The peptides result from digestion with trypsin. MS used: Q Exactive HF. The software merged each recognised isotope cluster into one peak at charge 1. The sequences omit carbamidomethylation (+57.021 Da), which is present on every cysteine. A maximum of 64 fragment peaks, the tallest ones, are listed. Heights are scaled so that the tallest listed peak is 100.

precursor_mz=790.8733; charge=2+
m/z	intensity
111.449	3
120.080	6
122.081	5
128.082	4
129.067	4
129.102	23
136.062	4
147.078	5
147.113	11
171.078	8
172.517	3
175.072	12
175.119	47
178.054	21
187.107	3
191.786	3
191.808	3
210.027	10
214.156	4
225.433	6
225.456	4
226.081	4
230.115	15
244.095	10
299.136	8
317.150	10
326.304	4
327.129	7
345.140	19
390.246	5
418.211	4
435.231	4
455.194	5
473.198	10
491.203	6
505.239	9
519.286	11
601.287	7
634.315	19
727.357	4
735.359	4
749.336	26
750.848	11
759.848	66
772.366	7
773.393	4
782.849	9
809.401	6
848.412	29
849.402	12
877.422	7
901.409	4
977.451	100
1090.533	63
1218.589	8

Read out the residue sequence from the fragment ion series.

The precursor has m/z 790.8733 and charge 2+, which gives a neutral mass of 1579.732 Da.

y series, C-terminal end first, starting from the mass of water plus a proton (19.018):
y1 175.119: +156.101 = R
y3 390.246: +215.127 = a gap consistent with K + S
y4 519.286: +129.040 = E
y5 634.315: +115.029 = D
y6 749.336: +115.021 = D
y7 848.412: +99.076 = V
y8 977.451: +129.039 = E
y9 1090.533: +113.082 = L/I
y10 1218.589: +128.056 = Q
Going from the last y ion to the whole peptide (MH+): 362.15 = a gap of unknown composition

The b series is read from the N-terminus and starts from a proton (1.007):
b2 175.072: +174.065 = tentatively S + S
b? 491.203: +316.131 = a gap consistent with C(+57.02) + R

From b 175.072, y 1218.589 and the neutral mass: 188.09 = a gap consistent with S + T

From these steps alone: {174.065}{188.09}QLEVDDE{215.127}R. Each L may be isoleucine.

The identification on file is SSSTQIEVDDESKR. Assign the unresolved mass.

- SS: calculated 174.064, observed 174.065
- ST: calculated 188.080, observed 188.09
- SK: calculated 215.127, observed 215.127
Its calculated mass is 1579.733 Da, and the precursor gives 1579.732.

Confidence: 99%
Fragment ions: 175.119 y1 +R, 390.246 y3 +SK, 519.286 y4 +E, 634.315 y5 +D, 749.336 y6 +D, 848.412 y7 +V, 977.451 y8 +E, 1090.533 y9 +I, 1218.589 y10 +Q, 175.072 b2 +SS, 491.203 b5 +STQ, 601.287 y10-17^2+, 244.095 b3-18, 345.140 b4-18, 473.198 b5-18, 147.078 a2